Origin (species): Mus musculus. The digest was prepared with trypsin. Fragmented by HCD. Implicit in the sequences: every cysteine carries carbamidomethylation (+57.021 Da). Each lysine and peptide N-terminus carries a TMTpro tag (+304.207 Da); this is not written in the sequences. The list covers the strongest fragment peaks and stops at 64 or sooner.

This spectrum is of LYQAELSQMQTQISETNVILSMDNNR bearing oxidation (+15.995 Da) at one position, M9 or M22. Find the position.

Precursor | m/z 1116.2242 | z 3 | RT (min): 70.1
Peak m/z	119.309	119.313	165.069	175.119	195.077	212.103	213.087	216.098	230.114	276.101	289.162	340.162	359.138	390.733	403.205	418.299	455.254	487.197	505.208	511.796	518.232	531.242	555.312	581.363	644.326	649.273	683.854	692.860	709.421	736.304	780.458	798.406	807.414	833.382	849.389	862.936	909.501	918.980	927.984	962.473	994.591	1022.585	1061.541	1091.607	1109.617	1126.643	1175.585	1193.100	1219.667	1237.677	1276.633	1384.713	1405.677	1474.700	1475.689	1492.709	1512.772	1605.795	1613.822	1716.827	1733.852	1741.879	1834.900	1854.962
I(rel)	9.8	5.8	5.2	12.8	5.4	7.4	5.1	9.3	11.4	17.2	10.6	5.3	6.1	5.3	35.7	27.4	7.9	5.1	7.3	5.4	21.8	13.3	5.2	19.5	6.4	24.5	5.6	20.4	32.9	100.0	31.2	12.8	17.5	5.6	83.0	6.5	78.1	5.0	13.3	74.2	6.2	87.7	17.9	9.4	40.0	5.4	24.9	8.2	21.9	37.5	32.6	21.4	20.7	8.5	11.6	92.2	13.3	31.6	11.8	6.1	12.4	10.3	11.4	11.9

The observation of y6 at 736.304, y7 at 849.389 and y13 at 1492.709 is consistent with M9 and inconsistent with M22. The modification lies on M9, hence LYQAELSQM[+15.9949]QTQISETNVILSMDNNR.

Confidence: 99%
Ions assigned: 175.119 [y1], 212.103 [internal QT-H2O], 216.098 [internal SQ], 230.114 [internal QT], 276.101 [internal QM[+15.9949]], 289.162 [y2], 403.205 [y3], 418.299 [b1], 505.208 [internal QM[+15.9949]QT], 518.232 [y4], 581.363 [b2], 649.273 [y5], 709.421 [b3], 736.304 [y6], 780.458 [b4], 849.389 [y7], 909.501 [b5], 962.473 [y8], 994.591 [a6], 1022.585 [b6], 1061.541 [y9], 1091.607 [b7-H2O], 1109.617 [b7], 1175.585 [y10], 1219.667 [b8-H2O], 1237.677 [b8], 1276.633 [y11], 1384.713 [b9], 1405.677 [y12], 1474.700 [y13-H2O], 1475.689 [y13-NH3], 1492.709 [y13], 1512.772 [b10], 1605.795 [y14], 1613.822 [b11], 1716.827 [y15-NH3], 1733.852 [y15], 1741.879 [b12], 1834.900 [y16], 1854.962 [b13]